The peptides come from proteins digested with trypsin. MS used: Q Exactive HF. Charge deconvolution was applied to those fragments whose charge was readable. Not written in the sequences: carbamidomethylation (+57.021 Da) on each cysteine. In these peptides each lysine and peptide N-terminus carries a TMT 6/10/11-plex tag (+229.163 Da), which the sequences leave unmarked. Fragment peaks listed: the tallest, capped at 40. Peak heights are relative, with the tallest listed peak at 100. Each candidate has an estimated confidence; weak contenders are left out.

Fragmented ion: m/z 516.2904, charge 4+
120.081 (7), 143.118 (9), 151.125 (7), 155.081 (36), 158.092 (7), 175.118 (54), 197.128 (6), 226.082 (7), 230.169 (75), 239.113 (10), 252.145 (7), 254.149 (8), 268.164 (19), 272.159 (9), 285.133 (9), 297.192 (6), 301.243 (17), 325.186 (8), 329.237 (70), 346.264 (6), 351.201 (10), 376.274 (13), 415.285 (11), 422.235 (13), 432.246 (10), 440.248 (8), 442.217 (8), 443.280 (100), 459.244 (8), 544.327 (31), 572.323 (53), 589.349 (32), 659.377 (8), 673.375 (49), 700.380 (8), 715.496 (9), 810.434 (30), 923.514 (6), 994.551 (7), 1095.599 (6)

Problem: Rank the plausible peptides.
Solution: VNEQPGLTAIHTLFHR (0.99)

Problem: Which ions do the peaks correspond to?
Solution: 120.081 is F immonium | 155.081 is PG internal | 158.092 is y1-NH3+ | 175.118 is y1+ | 230.169 is intact tag | 239.113 is HT internal | 254.149 is GLT-H2O internal | 268.164 is PGL internal | 272.159 is GLT internal | 285.133 is FH internal | 301.243 is a1+ | 329.237 is b1+ | 415.285 is a2+ | 440.248 is PGLTA internal | 442.217 is y3-NH3+ | 443.280 is b2+ | 459.244 is y3+ | 544.327 is a3+ | 572.323 is b3+ | 673.375 is y5+ | 700.380 is b4+ | 810.434 is y6+ | 923.514 is y7+ | 994.551 is y8+ | 1095.599 is y9+

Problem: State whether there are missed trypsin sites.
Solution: Missed sites: 0.